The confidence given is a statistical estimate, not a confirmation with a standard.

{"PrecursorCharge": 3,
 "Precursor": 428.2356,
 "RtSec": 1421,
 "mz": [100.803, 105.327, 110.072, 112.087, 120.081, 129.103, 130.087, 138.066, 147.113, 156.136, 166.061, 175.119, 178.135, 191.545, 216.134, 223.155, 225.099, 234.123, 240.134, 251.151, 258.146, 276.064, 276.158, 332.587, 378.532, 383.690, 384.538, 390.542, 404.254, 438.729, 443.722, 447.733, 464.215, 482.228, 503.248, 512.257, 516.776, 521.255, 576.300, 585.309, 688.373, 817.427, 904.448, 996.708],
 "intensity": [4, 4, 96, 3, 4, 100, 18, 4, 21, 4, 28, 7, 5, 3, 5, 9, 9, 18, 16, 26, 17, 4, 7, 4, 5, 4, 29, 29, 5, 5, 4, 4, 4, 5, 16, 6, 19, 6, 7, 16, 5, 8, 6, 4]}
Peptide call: IHSKEHFKEK
P(correct): 99%
Alternative assignments: none
PTMs: none
Elemental formula: C58H91N17O16
Calculated monoisotopic mass: 1281.6830 Da
Error: +1.6 ppm
Bonds covered: 7 of 9
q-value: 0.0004
Organism: Homo sapiens
Observed mass: 1281.685 Da
Fragment matches: 110.072 = imm H, 120.081 = imm F, 129.103 = y1-H2O, 130.087 = y1-NH3, 147.113 = y1, 216.134 = internal SK, 223.155 = a2, 225.099 = internal HS, 251.151 = b2, 258.146 = y2-H2O, 276.158 = y2, 390.542 = y9+++, 404.254 = y3, 516.776 = y8++, 576.300 = y9-H2O++, 585.309 = y9++, 688.373 = y5, 817.427 = y6

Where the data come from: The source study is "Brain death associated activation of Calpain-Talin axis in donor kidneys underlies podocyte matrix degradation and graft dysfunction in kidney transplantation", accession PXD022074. The origin of the sample is Homo sapiens. Cleavage enzyme: trypsin. What were the spectra measured on? Q Exactive HF.